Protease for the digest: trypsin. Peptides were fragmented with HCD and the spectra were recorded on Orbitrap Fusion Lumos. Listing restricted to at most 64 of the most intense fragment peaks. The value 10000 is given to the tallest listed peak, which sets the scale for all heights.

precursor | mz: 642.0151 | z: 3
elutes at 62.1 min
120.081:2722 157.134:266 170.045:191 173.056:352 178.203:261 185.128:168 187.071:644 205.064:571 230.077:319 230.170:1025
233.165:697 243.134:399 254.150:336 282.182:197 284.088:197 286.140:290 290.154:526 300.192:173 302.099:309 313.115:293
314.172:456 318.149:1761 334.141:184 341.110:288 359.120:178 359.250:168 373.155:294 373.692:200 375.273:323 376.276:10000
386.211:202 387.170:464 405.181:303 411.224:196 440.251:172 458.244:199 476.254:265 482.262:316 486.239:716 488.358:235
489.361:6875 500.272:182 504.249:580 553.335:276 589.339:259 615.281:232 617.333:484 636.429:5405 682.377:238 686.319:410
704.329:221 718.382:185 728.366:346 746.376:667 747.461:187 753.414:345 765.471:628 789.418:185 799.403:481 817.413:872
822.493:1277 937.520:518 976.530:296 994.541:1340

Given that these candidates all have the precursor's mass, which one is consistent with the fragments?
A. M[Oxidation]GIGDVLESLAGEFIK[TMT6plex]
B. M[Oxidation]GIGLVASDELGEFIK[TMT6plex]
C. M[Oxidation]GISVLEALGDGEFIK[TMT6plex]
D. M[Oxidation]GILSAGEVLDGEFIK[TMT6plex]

It is C, M[Oxidation]GISVLEALGDGEFIK[TMT6plex].

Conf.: 99%
Annotation: 120.08: F immonium, 157.13: int(AL-CO), 173.06: int(GD), 185.13: int(AL), 187.07: int(GE), 205.06: b2+, 230.08: int(GDG), 230.17: cleaved tag, 243.13: int(LE), 254.15: b3-CH4SO+, 282.18: int(ISV-H2O), 284.09: int(DGE-H2O), 286.14: int(LGD), 290.15: a3+, 300.19: int(ISV), 302.10: int(DGE), 314.17: int(LEA), 318.15: b3+, 334.14: int(GEF), 359.12: int(GDGE), 359.25: y1-NH3+, 376.28: y1+, 387.17: b4-H2O+, 405.18: b4+, 440.25: b5-CH4SO+, 476.25: a5+, 486.24: b5-H2O+, 489.36: y2+, 504.25: b5+, 553.34: b6-CH4SO+, 589.34: a6+, 617.33: b6+, 636.43: y3+, 682.38: b7-CH4SO+, 718.38: a7+, 728.37: b7-H2O+, 746.38: b7+, 747.46: y4-H2O+, 753.41: b8-CH4SO+, 765.47: y4+, 789.42: a8+, 799.40: b8-H2O+, 817.41: b8+, 822.49: y5+, 937.52: y6+, 976.53: y7-H2O+, 994.54: y7+